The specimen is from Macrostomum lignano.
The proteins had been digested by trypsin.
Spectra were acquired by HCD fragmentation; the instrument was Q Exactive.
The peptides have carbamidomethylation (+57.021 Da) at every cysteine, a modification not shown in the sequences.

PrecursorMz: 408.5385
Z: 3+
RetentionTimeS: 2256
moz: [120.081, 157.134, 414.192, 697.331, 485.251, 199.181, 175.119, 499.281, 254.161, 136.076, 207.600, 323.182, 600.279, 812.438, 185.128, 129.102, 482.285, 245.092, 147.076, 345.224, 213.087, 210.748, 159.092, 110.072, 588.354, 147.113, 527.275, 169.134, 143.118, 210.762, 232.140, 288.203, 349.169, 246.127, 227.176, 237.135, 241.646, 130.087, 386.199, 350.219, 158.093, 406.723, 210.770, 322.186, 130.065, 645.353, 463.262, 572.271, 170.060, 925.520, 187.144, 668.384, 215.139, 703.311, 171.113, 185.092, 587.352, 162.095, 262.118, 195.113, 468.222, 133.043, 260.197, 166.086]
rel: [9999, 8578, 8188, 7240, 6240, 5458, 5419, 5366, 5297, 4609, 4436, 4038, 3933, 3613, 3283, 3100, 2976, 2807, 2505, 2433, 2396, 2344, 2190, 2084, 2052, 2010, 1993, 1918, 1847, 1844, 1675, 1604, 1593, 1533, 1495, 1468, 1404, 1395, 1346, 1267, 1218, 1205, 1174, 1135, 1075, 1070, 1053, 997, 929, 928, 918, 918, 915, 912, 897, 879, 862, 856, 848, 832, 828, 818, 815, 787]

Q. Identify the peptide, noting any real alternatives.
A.
- RPCIPDYFR [very high, 99%]

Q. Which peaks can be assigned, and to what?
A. imm F at 120.081, imm C(cam) at 133.043, imm Y at 136.076, y1-NH3 at 158.093, y1 at 175.119, internal PD-CO at 185.092, b3++ at 207.600, internal PD at 213.087, b2-NH3 at 237.135, b2 at 254.161, y2 at 322.186, y5++ at 349.169, a3 at 386.199, b3 at 414.192, y3-NH3 at 468.222, y3 at 485.251, a4 at 499.281, b4 at 527.275, y4 at 600.279, y5 at 697.331
Probable co-eluting peptide: AIILGSSVHIGR, charge 3, m/z 408.25; its peaks: b2 at 185.128, y2 at 232.140, y3 at 345.224, y4 at 482.285, y6 at 668.384, y8 at 812.438, y9 at 925.520